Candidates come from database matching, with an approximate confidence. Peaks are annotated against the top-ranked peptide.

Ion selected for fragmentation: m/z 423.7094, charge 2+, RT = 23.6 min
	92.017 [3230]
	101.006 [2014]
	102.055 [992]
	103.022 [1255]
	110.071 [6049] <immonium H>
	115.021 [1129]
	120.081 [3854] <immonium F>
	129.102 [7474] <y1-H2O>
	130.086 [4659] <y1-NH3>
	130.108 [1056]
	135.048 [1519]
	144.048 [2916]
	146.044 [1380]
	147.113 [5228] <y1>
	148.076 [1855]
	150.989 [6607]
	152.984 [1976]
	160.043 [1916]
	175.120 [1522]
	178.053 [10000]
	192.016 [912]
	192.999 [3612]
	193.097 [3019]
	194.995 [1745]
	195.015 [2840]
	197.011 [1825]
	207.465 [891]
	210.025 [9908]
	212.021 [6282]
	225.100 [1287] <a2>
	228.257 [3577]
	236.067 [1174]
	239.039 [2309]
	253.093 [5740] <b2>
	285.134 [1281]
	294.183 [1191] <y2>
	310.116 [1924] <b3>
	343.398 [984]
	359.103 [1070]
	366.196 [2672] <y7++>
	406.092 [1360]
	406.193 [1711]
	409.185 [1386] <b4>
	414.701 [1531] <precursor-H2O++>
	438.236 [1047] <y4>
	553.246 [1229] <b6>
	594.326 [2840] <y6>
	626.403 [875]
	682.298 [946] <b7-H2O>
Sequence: DHGVGSFK
Match probability: 99%
Mods: none
Chemical formula: C37H55N11O12
Calculated monoisotopic mass: 845.4032 Da
Precursor error: +1.3 ppm
Observed mass: 845.404 Da
Residues the ladder does not order: G5-S6

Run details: organism=Temnothorax nylanderi. The study asks how the cestode Anomotaenia brevis changes its ant intermediate host Temnothorax nylanderi, which lives longer and changes behaviour and colour when infected. Haemolymph proteomes of infected ants and uninfected ants were compared to find parasite-secreted proteins and shifts in host proteins. Digest: trypsin. Fragmentation: HCD; instrument: Q Exactive HF.